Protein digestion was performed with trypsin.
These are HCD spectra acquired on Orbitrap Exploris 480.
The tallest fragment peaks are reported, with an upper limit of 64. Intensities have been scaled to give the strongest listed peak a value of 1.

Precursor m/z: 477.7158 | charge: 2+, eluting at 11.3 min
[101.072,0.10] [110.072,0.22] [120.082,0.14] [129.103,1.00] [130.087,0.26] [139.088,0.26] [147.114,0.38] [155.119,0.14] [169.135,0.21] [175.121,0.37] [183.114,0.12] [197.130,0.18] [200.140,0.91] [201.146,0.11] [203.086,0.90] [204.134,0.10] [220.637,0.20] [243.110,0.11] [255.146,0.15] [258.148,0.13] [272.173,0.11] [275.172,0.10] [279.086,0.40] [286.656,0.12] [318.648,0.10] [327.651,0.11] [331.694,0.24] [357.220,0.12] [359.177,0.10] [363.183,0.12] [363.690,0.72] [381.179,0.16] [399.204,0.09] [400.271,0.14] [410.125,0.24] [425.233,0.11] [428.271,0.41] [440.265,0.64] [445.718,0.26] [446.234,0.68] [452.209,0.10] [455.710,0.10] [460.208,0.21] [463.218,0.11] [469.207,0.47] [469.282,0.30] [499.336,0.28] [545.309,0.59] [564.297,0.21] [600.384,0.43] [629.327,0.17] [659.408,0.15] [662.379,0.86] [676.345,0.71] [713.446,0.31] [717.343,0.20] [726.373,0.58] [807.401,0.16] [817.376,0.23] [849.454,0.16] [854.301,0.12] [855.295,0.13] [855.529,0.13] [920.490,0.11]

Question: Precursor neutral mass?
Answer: 953.417 Da, where the mass equals 2 times (m/z − 1.00728).

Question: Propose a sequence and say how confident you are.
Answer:
1. M[Oxidation]MMVGNQK, probability 85%
2. MM[Oxidation]MVGNQK, probability 10%

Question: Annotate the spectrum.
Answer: 147.114 y1, 275.172 y2, 446.234 y4, 545.309 y5, 676.345 y6, 807.401 y7, 279.086 b2, 410.125 b3, 129.103 y1-18, 130.087 y1-17, 258.148 y2-17, 445.718 precursor-64(2+), 469.207 precursor-17(2+), 399.204 VGNQ internal, 101.072 immonium Q
Looks chimeric with: KAAPTPPADAAPAPR [z=3] - 175.121 y1, 200.140 b2, 272.173 y2, 440.265 y4, 469.282 b5, 849.454 b9, 920.490 b10